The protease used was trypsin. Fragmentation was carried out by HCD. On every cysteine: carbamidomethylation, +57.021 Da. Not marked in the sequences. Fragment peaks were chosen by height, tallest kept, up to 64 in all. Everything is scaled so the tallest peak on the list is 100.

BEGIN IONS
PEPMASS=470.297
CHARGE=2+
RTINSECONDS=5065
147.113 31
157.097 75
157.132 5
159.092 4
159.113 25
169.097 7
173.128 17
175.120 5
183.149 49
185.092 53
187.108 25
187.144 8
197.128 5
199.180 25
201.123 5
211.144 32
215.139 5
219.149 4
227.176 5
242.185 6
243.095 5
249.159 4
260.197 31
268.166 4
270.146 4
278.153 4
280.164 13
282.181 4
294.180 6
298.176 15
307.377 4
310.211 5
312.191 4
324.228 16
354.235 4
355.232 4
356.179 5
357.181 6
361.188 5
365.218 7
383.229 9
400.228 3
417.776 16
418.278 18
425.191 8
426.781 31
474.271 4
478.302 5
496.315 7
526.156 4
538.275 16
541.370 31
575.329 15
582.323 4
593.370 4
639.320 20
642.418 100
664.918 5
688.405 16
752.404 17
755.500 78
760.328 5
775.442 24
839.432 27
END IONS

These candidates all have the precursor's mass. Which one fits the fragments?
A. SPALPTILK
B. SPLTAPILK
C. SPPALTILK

B, SPLTAPILK. Counting the matched b and y ions gives 5 for A, 8 for B and 5 for C.

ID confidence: 99%
Peak assignments: 147.113 y1, 157.097 a2, 169.097 internal AP, 183.149 internal PL-28, 185.092 b2, 187.144 internal LT-28, 197.128 internal LT-18, 199.180 internal IL-28, 211.144 internal PL, 215.139 internal LT, 227.176 internal IL, 242.185 y2-18, 260.197 y2, 270.146 internal TAP, 280.164 b3-18, 282.181 internal API, 294.180 internal PLT-18, 298.176 b3, 312.191 internal PLT, 324.228 internal PIL, 383.229 internal PLTA, 417.776 y8-18^2, 426.781 y8^2, 541.370 y5, 642.418 y6, 755.500 y7